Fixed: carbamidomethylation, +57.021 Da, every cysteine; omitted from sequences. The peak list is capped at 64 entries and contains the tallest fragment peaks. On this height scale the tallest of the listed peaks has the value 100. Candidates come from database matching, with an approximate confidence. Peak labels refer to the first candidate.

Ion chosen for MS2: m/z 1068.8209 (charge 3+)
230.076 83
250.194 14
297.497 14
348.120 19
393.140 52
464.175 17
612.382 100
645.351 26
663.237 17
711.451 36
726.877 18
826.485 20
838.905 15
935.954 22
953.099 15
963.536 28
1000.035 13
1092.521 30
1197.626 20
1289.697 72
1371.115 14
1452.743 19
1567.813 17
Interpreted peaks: 230.076: b2 | 393.140: b3 | 464.175: b4 | 612.382: y5 | 645.351: y11++ | 711.451: y6 | 726.877: y12++ | 826.485: y7 | 963.536: y8 | 1092.521: y19++ | 1289.697: y11 | 1452.743: y12
Call: DNYASEQNVADQSTDNYPTQHDVPVQLR, 90%
Mods: none
Chemical formula: C134H202N40O52
Calculated monoisotopic mass: 3203.4392 Da
Error: +0.5 ppm
Intensity explained: 74%
Bonds covered: 10 of 27
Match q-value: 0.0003
Precursor neutral mass: 3203.441 Da
Residues the ladder does not order: D1-N2, S5-V9, A10-N16, P18-Q20, P24-R28

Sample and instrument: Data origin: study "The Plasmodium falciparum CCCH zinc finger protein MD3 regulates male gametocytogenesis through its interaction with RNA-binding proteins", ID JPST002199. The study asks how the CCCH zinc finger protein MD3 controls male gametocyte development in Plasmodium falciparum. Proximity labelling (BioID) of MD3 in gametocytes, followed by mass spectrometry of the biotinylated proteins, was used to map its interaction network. Protease: trypsin. Precursor fragmentation: HCD.